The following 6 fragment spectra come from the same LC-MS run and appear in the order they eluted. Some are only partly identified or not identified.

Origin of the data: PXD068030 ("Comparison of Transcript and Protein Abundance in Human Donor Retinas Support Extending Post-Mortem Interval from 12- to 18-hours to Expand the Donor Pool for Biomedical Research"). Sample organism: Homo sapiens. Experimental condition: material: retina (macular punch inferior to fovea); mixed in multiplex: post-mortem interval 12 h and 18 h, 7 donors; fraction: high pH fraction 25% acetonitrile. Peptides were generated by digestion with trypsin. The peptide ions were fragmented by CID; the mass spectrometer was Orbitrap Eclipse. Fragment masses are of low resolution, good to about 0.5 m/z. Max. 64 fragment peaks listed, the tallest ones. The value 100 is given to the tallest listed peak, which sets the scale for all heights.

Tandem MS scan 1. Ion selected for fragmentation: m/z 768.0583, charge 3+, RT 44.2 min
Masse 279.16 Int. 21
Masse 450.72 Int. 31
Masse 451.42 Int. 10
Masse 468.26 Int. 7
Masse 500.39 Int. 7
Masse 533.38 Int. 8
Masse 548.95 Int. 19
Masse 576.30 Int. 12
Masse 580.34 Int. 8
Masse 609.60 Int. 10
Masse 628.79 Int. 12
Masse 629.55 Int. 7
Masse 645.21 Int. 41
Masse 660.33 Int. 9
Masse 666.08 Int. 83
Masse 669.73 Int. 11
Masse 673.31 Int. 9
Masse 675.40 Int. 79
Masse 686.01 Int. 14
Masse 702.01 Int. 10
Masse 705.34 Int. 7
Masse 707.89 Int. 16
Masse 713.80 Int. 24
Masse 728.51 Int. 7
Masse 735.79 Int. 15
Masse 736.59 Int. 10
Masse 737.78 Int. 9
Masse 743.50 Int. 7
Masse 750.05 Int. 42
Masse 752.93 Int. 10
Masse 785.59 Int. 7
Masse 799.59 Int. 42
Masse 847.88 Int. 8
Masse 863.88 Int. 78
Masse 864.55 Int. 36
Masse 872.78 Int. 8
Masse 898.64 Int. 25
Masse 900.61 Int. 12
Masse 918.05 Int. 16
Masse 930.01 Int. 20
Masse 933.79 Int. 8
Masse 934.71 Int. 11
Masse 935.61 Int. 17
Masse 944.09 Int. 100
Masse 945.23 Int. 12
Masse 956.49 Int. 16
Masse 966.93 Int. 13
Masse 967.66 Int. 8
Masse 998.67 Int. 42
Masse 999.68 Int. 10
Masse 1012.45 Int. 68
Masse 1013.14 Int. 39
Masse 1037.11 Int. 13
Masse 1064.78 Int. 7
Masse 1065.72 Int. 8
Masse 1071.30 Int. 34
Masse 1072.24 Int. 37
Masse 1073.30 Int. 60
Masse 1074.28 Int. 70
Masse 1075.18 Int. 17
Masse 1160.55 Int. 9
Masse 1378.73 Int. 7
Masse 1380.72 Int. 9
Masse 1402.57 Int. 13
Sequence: (+304.21)-YK(+304.21)PVC(+57.02)NQVEC(+57.02)HPY (0.99)
Formula: C90[13C]14H158N22[15N]4O28S2; Explained intensity: 42%; Specificity: one end was not made by the enzyme
Fragment matches: 944.09: b10²⁺; 675.40: b11³⁺; 863.88: b9²⁺; 1012.45: b11²⁺; 799.59: b8²⁺; 750.05: b7²⁺; 450.72: b2²⁺; 279.16: y2; 548.95: b4²⁺; 918.05: y12²⁺; 707.89: b12³⁺; 686.01: b6²⁺; 1402.57: y11; 576.30: y4; 628.79: b5²⁺; 900.61: b2; 702.01: y11²⁺; 705.34: y5; 468.26: b1

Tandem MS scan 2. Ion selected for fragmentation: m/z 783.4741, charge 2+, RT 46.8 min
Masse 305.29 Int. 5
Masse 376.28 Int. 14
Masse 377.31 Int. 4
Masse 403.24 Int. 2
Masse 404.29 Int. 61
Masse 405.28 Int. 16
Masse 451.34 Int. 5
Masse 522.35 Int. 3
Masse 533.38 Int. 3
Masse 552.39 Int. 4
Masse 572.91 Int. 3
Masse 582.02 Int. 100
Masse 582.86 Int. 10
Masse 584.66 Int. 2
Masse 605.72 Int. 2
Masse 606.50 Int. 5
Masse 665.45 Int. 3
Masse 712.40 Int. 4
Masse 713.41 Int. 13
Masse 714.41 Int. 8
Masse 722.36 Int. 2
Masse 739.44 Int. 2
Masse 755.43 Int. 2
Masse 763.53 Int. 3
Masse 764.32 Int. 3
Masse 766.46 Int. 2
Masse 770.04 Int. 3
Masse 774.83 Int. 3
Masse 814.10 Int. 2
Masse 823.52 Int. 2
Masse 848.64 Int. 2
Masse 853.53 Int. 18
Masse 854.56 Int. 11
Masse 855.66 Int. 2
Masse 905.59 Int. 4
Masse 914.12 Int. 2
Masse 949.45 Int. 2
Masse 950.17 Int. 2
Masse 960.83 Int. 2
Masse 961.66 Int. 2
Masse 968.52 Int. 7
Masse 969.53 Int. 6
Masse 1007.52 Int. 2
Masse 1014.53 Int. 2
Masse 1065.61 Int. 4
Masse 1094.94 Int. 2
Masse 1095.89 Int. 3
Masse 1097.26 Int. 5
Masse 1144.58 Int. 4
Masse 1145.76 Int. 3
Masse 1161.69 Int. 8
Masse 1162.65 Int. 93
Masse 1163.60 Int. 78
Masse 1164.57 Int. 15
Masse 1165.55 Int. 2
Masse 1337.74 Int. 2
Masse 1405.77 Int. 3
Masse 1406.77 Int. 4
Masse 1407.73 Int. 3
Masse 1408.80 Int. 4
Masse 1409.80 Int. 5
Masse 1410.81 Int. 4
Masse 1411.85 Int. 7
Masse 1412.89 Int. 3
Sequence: (+304.21)-VPPN(+0.98)STLTK(+304.21) (0.99)
Formula: C58[13C]14H122N12[15N]4O21; Explained intensity: 74%
Fragment matches: 582.02: y8²⁺; 1162.65: y8; 1163.60: y8 13C; 404.29: b1; 853.53: y5; 405.28: b1 13C; 376.28: a1; 713.41: b4; 854.56: y5 13C; 714.41: b4 13C; 968.52: y6; 451.34: y1; 1144.58: y8-H2O; 552.39: y2; 1065.61: y7; 1145.76: y8-H2O 13C; 665.45: y3; 533.38: y7²⁺; 766.46: y4; 1014.53: b7

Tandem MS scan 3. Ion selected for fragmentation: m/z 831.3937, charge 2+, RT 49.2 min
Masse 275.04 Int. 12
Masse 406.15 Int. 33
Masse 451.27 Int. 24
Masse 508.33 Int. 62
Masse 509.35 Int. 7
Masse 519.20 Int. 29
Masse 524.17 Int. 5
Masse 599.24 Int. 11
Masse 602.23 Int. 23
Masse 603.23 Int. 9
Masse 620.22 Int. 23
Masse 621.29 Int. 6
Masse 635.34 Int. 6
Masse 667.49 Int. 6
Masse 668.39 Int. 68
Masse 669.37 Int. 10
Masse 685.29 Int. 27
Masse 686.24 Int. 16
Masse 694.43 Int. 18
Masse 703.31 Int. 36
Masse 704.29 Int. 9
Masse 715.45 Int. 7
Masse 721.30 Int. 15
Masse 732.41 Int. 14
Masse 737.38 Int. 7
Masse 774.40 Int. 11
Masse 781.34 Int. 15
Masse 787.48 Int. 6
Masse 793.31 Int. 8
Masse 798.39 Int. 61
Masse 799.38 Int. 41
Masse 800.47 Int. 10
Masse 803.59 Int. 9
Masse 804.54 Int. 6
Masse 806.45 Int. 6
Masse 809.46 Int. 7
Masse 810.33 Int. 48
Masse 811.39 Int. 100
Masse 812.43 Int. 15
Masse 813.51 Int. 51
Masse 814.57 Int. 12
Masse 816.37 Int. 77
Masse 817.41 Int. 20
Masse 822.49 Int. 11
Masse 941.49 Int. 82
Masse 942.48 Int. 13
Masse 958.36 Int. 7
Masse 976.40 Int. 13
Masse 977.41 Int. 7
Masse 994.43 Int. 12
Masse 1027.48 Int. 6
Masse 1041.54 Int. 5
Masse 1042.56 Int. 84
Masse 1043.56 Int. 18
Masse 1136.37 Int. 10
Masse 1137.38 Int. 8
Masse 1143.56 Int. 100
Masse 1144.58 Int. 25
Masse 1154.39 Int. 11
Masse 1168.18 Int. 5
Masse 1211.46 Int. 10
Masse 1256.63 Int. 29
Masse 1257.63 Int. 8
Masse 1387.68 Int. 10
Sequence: NC(+57.02)MLTTIC(+57.02)C(+57.02)GK(+304.21) (0.99)
Formula: C60[13C]7H117N17[15N]2O21S4; Explained intensity: 76%
Fragment matches: 811.39: y4-NH3; 1143.56: y7; 1042.56: y6; 941.49: y5; 816.37: b7-H2O; 668.39: y3; 508.33: y2; 810.33: y4-H2O; 703.31: b6-H2O; 406.15: b3; 1256.63: y8; 519.20: b4; 685.29: y9-H2O²⁺; 1144.58: y7 13C; 451.27: y1; 620.22: b5; 602.23: b5-H2O; 817.41: b7-H2O 13C; 694.43: y9²⁺; 1043.56: y6 13C; 812.43: y4-NH3 13C; 721.30: b6; 942.48: y5 13C; 976.40: b8-H2O; 275.04: b2; 994.43: b8; 774.40: y10²⁺; 1154.39: b9; 822.49: precursor-H2O²⁺; 1387.68: y9; 1136.37: b9-H2O; 1211.46: b10; 669.37: y3 13C; 1257.63: y8 13C; 509.35: y2 13C; 806.45: a7; 621.29: b5 13C

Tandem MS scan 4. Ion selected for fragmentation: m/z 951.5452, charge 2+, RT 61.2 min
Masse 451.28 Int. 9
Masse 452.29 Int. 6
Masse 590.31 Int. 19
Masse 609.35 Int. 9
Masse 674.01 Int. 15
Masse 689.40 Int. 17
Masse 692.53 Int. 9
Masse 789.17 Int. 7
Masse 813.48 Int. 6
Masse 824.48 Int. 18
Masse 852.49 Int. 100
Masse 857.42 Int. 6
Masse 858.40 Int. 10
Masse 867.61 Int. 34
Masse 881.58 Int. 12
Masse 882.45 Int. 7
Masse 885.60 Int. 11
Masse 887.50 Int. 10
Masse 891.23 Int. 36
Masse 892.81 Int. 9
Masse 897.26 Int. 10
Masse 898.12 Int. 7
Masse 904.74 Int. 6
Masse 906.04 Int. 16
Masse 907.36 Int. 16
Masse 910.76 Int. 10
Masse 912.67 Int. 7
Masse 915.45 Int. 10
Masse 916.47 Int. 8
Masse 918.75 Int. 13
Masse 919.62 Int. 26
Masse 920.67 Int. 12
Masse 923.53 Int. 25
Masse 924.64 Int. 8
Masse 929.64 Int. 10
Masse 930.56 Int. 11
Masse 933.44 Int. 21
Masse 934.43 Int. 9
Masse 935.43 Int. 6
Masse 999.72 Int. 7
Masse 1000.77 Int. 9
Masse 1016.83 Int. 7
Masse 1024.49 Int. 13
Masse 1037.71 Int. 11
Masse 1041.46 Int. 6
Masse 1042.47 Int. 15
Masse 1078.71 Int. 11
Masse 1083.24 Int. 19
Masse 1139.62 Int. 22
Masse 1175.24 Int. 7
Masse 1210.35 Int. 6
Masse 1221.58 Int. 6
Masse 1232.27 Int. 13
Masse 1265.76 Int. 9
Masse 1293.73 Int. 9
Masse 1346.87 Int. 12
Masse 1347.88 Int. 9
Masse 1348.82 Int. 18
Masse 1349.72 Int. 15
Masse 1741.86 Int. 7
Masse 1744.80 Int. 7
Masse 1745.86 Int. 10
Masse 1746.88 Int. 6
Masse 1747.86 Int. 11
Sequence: (+304.21)-FQGEDTVVIASK(+304.21) (0.60)
Fragment matches: 881.58: b5; 1346.87: b10-H2O; 1293.73: b9; 1347.88: b10-H2O 13C; 1265.76: y9; 451.28: y1; 609.35: y3 or a3; 882.45: b5 13C

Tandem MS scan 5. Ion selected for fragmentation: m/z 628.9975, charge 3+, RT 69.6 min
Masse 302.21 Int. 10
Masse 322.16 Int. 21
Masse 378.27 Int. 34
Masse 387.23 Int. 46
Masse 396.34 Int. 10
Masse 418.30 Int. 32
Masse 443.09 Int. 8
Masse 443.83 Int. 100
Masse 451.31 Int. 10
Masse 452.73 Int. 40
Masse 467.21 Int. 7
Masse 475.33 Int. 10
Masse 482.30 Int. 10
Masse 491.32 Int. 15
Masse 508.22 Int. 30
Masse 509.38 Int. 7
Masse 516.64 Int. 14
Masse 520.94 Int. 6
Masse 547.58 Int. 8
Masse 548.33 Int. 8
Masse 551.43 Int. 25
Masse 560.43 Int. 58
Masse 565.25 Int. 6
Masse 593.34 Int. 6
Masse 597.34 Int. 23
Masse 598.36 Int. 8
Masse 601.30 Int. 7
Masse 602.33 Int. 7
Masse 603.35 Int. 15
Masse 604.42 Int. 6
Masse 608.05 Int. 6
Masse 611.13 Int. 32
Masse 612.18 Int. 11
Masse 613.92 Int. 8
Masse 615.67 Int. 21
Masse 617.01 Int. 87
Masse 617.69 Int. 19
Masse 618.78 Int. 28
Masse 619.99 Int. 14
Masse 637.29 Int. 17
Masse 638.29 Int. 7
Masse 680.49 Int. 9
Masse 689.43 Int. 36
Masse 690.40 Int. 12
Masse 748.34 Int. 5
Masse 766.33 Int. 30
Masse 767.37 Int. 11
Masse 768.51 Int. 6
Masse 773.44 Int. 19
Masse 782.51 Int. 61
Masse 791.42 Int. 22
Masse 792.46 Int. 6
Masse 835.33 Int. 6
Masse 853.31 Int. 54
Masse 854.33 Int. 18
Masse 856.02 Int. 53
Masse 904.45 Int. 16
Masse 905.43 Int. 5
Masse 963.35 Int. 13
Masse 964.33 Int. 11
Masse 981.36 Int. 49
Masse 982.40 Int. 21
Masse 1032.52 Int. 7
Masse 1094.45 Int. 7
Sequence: (+304.21)-AVQSTLQSEEWFR (0.99)
Formula: C78[13C]7H130N20[15N]2O26; Explained intensity: 63%; Specificity: one end was not made by the enzyme
Fragment matches: 443.83: b6-H2O²⁺; 782.51: b11²⁺; 560.43: b8²⁺; 853.31: y6; 856.02: b12²⁺; 981.36: y7; 452.73: b6²⁺; 689.43: b10²⁺; 766.33: y5; 508.22: y3; 551.43: b8-H2O²⁺; 791.42: b5; 322.16: y2; 982.40: y7 13C; 773.44: b5-H2O or b11-H2O²⁺; 854.33: y6 13C; 637.29: y4; 904.45: b6; 603.35: b3; 491.32: y7²⁺; 516.64: b7²⁺; 963.35: y7-H2O; 767.37: y5 13C; 396.34: b5²⁺; 475.33: b2; 482.30: y7-H2O²⁺; 680.49: b10-H2O²⁺; 509.38: y3 13C; 638.29: y4 13C; 1032.52: b7; 1094.45: y8; 835.33: y6-H2O; 792.46: b5 13C; 604.42: b3 13C; 905.43: b6 13C; 748.34: y5-H2O

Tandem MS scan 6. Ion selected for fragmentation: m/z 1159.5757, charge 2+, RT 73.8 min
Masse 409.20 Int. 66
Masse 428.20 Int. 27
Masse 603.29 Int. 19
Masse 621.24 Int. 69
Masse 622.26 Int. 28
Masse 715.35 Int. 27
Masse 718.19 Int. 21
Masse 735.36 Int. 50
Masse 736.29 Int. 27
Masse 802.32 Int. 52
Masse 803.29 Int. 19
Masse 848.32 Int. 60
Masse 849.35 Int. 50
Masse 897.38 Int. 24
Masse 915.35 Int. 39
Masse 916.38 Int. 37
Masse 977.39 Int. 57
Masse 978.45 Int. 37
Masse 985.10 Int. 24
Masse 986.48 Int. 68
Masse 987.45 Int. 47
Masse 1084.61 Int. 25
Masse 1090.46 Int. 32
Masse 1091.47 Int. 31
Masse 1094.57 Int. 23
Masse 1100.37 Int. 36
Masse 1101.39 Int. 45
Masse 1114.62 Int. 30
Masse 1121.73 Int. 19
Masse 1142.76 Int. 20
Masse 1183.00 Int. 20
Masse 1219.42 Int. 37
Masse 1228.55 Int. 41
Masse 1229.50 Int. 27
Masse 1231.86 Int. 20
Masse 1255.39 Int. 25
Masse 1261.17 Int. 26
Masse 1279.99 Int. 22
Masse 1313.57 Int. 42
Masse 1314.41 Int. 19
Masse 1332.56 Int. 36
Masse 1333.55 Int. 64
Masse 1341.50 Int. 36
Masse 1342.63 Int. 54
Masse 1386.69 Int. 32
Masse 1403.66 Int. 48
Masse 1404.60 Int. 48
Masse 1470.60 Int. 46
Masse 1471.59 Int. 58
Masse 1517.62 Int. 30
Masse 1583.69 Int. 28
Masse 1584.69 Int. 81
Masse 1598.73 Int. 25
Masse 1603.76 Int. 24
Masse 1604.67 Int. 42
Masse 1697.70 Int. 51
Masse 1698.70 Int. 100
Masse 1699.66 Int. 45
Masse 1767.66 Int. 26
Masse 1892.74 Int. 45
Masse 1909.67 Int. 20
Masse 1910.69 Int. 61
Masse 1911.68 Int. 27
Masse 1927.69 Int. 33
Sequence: (+304.21)-SC(+57.02)YSLANQLELNPDFSR (0.99)
Formula: C94[13C]7H157N25[15N]2O33S; Explained intensity: 48%
Fragment matches: 621.24: y5; 986.48: b6; 409.20: y3; 848.32: y7; 977.39: y8; 802.32: b4; 1697.70: b12; 735.36: y6; 1403.66: y12; 1404.60: y12 13C; 987.45: b6 13C; 1470.60: b10; 1228.55: b8; 915.35: b5; 978.45: y8 13C; 1100.37: b7; 1332.56: y11; 1341.50: b9; 1090.46: y9; 1583.69: b11; 622.26: y5 13C; 1229.50: b8 13C; 715.35: b3; 736.29: y6 13C; 897.38: b5-H2O; 1603.76: y14; 718.19: y6-NH3; 803.29: b4 13C; 603.29: y5-H2O